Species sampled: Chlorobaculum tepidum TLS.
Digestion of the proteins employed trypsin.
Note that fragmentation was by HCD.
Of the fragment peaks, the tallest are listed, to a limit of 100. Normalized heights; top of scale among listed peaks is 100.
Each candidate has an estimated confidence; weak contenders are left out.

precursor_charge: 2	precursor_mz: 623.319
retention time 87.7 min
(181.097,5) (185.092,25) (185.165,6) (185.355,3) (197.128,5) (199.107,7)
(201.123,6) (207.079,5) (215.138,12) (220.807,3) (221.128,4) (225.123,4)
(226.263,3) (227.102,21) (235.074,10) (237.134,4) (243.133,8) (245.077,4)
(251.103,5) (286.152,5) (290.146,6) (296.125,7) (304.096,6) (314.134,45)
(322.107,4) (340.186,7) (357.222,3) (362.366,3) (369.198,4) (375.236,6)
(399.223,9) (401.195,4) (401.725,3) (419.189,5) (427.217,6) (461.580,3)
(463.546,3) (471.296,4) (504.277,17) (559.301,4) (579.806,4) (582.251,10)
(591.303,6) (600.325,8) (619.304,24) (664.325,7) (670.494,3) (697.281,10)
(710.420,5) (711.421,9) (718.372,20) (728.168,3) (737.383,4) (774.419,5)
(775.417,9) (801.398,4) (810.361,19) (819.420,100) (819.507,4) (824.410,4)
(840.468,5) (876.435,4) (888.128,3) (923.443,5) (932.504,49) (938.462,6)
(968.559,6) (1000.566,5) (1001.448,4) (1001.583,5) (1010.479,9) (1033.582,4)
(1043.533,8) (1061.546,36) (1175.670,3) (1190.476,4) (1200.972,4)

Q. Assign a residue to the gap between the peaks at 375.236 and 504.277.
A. The residue mass of glutamate (E) is 129.043, which matches the gap of 129.041.

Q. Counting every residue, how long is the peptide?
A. The peptide is 11 residues long.

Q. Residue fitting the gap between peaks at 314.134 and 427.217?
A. Between the peaks lies a gap of 113.083, matching leucine or isoleucine (L/I), for which the residue mass is 113.084.

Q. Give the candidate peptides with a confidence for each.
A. SPEITVDESLR
Conf.: confident

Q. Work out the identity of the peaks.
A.
y7: 819.420
y8: 932.504
b3: 314.134
y9: 1061.546
b2: 185.092
y5: 619.304
internal PE: 227.102
y6: 718.372
y4: 504.277
internal IT: 215.138
a4: 399.223
y9-H2O: 1043.533
internal EI: 243.133
b3-H2O: 296.125
internal PE-CO: 199.107
internal PEI: 340.186
internal TV: 201.123
b4: 427.217
y3: 375.236
internal IT-H2O: 197.128
y10(2+): 579.806
internal EI-H2O: 225.123
internal DE: 245.077
y3-H2O: 357.222

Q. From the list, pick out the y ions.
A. y3, y4, y5, y6, y7, y8, y9 and y10.